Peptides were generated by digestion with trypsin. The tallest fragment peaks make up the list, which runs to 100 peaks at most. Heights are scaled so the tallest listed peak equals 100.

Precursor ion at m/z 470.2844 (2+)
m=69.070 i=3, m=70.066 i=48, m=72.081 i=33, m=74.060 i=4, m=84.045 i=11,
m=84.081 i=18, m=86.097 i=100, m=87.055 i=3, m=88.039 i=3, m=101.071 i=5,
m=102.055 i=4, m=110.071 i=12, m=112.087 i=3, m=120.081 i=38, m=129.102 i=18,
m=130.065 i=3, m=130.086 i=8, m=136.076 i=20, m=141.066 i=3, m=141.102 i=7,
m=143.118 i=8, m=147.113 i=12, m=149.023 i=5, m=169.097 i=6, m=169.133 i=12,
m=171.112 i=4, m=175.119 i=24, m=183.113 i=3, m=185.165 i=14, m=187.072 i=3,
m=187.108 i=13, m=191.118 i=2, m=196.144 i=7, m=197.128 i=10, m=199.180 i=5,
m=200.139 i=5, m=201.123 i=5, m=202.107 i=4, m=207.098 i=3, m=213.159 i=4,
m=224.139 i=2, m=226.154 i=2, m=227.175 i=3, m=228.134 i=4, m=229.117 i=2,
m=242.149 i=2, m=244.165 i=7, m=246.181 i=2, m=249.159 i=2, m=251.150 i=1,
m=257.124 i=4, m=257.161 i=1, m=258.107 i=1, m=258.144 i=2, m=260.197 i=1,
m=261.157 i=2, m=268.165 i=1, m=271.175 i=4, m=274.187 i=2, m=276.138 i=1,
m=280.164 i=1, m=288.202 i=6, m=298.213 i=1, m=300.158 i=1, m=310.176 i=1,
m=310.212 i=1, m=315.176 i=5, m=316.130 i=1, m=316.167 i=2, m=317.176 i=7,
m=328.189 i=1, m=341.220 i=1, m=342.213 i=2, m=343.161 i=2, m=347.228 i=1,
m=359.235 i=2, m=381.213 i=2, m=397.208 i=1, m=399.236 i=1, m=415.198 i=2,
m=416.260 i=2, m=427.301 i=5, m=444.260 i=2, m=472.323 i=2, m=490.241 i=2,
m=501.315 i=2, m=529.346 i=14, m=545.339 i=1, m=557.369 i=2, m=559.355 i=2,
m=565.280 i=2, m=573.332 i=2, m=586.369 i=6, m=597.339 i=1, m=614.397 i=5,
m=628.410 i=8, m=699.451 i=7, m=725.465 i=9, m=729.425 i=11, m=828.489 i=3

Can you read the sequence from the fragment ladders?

The precursor m/z of 470.2844 at charge 2+ translates to a neutral mass of 938.554 Da.

y series, C-terminal end first, starting from the mass of water plus a proton (19.018):
y1 175.119: +156.101 = R
y2 288.202: +113.083 = L/I
y3 416.260: +128.058 = Q
y4 529.346: +113.086 = L/I
y5 628.410: +99.064 = V
y6 725.465: +97.055 = P
Subtracting the last y ion from MH+: 214.10 = a gap consistent with D + V

Result: <214.10>PVLQLR, incomplete where a mass is shown. Any L could be I.

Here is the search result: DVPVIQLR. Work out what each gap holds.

DV weighs 214.095, for the gap of 214.10.
Its calculated mass is 938.555 Da, and the precursor gives 938.554.

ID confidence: 99%
Assignments: imm P (70.066), imm V (72.081), imm Q-NH3 (84.045), imm L/I (86.097), a1 (88.039), imm Q (101.071), imm R-NH3 (112.087), y1 (175.119), a2 (187.108), y2-NH3 (271.175), y2 (288.202), internal-PVI (310.212), internal-VIQ (341.220), y3-NH3 (399.236), y3 (416.260), y4 (529.346), y5 (628.410), y6 (725.465)